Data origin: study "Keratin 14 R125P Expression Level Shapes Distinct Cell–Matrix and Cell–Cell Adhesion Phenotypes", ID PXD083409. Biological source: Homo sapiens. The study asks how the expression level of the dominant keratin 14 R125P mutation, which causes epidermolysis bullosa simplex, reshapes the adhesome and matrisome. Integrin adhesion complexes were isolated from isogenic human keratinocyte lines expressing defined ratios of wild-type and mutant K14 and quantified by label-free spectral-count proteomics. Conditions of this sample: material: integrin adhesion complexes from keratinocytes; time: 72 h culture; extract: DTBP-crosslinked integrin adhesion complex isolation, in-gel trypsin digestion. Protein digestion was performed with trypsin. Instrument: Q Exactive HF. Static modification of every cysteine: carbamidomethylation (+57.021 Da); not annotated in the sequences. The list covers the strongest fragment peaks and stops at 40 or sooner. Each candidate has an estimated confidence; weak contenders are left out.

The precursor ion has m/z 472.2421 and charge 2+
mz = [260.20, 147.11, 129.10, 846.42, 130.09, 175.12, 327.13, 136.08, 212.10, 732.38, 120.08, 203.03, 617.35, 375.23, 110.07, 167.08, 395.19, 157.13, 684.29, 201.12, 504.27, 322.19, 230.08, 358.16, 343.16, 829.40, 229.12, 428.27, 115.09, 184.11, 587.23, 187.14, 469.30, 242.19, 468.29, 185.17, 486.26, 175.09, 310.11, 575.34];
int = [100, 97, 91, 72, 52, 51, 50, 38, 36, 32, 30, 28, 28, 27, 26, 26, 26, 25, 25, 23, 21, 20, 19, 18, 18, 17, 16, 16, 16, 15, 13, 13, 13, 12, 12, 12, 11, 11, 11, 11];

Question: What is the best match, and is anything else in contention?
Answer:
#1 PNDLEDLK - secure

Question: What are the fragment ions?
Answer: 129.10 = y1-18; 130.09 = y1-17; 147.11 = y1; 184.11 = a2; 201.12 = int. DL-28; 212.10 = b2; 229.12 = int. DL; 230.08 = int. ND; 242.19 = y2-18; 260.20 = y2; 310.11 = b3-17; 327.13 = b3; 343.16 = int. NDL; 358.16 = int. DLE; 375.23 = y3; 486.26 = y4-18; 504.27 = y4; 617.35 = y5; 684.29 = b6; 732.38 = y6; 829.40 = y7-17; 846.42 = y7

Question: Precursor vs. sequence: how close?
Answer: Compared with the calculated m/z (472.2402), the error amounts to +4.0 ppm.

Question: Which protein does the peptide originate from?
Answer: Laminin subunit alpha-3 (LAMA3, Q16787), residues 2404 to 2411.

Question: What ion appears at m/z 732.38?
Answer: The identity of the m/z 732.38 peak is y6: the last 6 residues (DLEDLK), charge 1+.

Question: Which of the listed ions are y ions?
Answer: y1, y2, y3, y4, y5, y6 and y7.